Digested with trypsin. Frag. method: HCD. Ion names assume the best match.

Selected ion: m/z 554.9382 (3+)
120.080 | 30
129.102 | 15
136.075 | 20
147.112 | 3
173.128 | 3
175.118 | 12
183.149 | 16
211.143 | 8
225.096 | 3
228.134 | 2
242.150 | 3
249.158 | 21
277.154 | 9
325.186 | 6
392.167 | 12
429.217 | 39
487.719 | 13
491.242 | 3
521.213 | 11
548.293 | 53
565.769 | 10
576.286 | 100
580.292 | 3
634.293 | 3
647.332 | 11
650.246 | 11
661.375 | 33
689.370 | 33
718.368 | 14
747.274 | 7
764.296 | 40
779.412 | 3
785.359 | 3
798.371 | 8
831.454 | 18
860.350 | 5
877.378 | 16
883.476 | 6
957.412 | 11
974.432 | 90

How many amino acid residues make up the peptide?
It has 14 residues.

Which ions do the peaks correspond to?
mz,ion
175.118,y1+
392.167,y3+
521.213,y4+
764.296,y6+
877.378,y7+
974.432,y8+
487.719,y8++
429.217,b4+
576.286,b5+
689.370,b6+
747.274,y6-NH3+
860.350,y7-NH3+
957.412,y8-NH3+
548.293,a5+
661.375,a6+
183.149,int. IP-CO
211.143,int. IP
228.134,int. LN
325.186,int. PLN
120.080,imm F

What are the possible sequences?
1. RTGNFIPLNEEGC(cam)R	99%

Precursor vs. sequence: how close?
The m/z should be 554.9387 in theory, so the error is -1.0 ppm.

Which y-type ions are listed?
y1, y3, y4, y6, y7 and y8.

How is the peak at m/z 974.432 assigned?
What appears at m/z 974.432 is y8+, namely the last 8 residues (PLNEEGCR), charge 1+.